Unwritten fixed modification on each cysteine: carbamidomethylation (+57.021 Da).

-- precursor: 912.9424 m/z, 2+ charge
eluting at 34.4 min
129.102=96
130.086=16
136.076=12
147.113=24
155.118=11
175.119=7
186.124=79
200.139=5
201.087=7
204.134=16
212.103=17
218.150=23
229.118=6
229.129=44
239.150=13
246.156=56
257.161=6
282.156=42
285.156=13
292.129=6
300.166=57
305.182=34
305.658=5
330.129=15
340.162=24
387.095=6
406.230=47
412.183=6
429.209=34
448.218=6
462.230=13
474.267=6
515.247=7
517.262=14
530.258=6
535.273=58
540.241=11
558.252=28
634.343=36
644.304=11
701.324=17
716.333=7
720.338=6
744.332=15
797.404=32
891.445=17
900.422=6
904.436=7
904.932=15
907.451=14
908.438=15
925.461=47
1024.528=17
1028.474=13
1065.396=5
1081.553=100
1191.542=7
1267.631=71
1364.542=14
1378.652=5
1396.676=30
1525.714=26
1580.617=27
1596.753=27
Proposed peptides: {"[Carbamyl]-GKAEEWGVQYVETSAK": "90%"}
Elemental formula: C80H121N21O28
Calculated mass: 1823.8690 Da
Precursor mass error: +0.7 ppm
Cleavages seen: 14 of 15
Organism: Mus musculus
Stretches of unproven order: G1-K2
Peaks accounted for: 129.102: y1-H2O, 130.086: y1-NH3, 136.076: Y immonium, 147.113: y1, 200.139: y2-H2O, 201.087: internal AE, 212.103: b2-NH3, 218.150: y2, 229.118: internal VE, 229.129: b2, 282.156: b3-H2O, 285.156: internal GVQ, 292.129: internal QY, 300.166: b3, 305.182: y3, 330.129: internal AEE, 406.230: y4, 412.183: b4-NH3, 429.209: b4, 448.218: internal GVQY, 517.262: y5-H2O, 530.258: a5, 535.273: y5, 540.241: b5-H2O, 558.252: b5, 634.343: y6, 701.324: b12-H2O++, 716.333: a6, 744.332: b6, 797.404: y7, 900.422: b8, 904.436: p-NH3++, 904.932: p-NH3++ 13C, 907.451: y8-H2O, 908.438: y8-NH3, 925.461: y8, 1024.528: y9, 1028.474: b9, 1081.553: y10, 1191.542: b10, 1267.631: y11, 1378.652: y12-H2O, 1396.676: y12, 1525.714: y13, 1596.753: y14

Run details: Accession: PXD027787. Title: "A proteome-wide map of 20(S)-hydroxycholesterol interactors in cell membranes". The sample was obtained from Mus musculus. Digestion was done with trypsin. Fragmentation type: HCD.